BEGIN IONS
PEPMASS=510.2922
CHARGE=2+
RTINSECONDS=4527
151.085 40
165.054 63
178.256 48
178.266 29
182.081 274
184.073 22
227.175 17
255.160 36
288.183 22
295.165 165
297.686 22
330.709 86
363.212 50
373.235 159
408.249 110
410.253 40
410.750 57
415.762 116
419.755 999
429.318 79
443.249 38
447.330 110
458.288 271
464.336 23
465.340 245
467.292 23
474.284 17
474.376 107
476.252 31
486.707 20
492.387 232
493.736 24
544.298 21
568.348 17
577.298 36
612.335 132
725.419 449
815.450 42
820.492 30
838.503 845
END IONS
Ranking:
1. IDVQVGLLY (40%)
2. LEGQIAILY (20%)
3. LQAADILLY (15%)
Another sequence also explains some of the peaks.
Ions assigned (top candidate): 838.50 -> b8 | 725.42 -> b7 | 182.08 -> y1 | 295.17 -> y2 | 612.34 -> b6 | 408.25 -> y3 | 820.49 -> b8-H2O
Looks chimeric with: TEVITGTLW/2 at m/z 510.27, with 443.25 -> b4 | 476.25 -> y4 | 544.30 -> b5 | 577.30 -> y5 | 815.45 -> b8

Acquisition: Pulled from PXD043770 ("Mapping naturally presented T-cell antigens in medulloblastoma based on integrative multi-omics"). Biological source: Homo sapiens. Experimental condition: material: brain tumor tissue; clinical group: medulloblastoma; extract: HLA class I immunoprecipitation (W6/32). No digest: the peptides were measured without adding a protease. The spectra come from Orbitrap Fusion Lumos, and fragmentation was by CID.